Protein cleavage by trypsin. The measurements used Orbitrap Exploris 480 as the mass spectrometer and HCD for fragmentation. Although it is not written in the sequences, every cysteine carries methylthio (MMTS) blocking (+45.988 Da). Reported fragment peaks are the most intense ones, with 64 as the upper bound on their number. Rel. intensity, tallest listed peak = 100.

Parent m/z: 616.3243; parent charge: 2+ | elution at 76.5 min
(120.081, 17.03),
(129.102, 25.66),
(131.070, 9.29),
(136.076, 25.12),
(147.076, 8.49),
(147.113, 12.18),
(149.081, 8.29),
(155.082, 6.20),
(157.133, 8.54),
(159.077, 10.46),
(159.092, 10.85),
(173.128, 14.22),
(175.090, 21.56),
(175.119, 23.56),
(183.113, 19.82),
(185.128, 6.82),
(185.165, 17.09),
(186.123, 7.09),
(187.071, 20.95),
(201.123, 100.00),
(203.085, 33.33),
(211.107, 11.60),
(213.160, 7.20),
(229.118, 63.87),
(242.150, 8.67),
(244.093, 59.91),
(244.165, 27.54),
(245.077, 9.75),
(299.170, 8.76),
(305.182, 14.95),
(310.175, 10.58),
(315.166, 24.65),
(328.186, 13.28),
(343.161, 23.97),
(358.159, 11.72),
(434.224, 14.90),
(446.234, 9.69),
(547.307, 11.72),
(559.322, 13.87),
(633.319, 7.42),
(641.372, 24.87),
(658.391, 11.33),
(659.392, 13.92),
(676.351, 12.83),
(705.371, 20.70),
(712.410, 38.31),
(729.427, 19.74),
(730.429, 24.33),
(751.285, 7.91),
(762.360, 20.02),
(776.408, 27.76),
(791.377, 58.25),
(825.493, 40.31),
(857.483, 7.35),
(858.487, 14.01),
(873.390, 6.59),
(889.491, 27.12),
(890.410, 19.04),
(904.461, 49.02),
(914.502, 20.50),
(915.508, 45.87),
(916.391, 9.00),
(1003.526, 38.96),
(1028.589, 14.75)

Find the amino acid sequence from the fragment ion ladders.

Precursor: m/z 616.3243; charge: 2+; neutral mass: 1230.634 Da.

The y series is read from the C-terminus and starts from water plus a proton (19.018):
y1 147.113: +128.095 = K
y3 305.182: +158.069 = a gap that may be A + S, or G + T (this step gives no order)
y4 434.224: +129.042 = E
y5 547.307: +113.083 = L/I
y6 676.351: +129.044 = E
y7 791.377: +115.026 = D
y8 904.461: +113.084 = L/I
y9 1003.526: +99.065 = V
Intact peptide (MH+) less the final y ion: 228.12 = a gap that may be D + L/I, or E + V (this step gives no order)

Take a proton (1.007) as the start and read the b series from the N-terminus:
b2 229.118: +228.111 = a gap that may be D + L/I, or E + V, or M + P (this step gives no order)
b3 328.186: +99.068 = V

Partial sequence: [gap 228.111]VLDELE[gap 158.069]K. Read L as L or I.

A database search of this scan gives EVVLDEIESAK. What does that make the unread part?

The gap of 228.111 is EV, calculated 228.111.
The gap of 158.069 is SA, calculated 158.069.
Whole peptide: calculated 1230.634 Da, measured 1230.634.

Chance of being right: 0.99
Ions assigned: 129.10 is y1-H2O, 147.11 is y1, 201.12 is a2, 211.11 is b2-H2O, 229.12 is b2, 305.18 is y3, 310.18 is b3-H2O, 328.19 is b3, 358.16 is internal LDE, 434.22 is y4, 547.31 is y5, 676.35 is y6, 791.38 is y7, 904.46 is y8, 1003.53 is y9
Likely interfering peptide: MALGQAVLAAER, charge 2, m/z 615.34; its peaks: 175.12 is y1, 203.09 is b2, 446.23 is y4, 559.32 is y5, 658.39 is y6, 729.43 is y7, 857.48 is y8, 914.50 is y9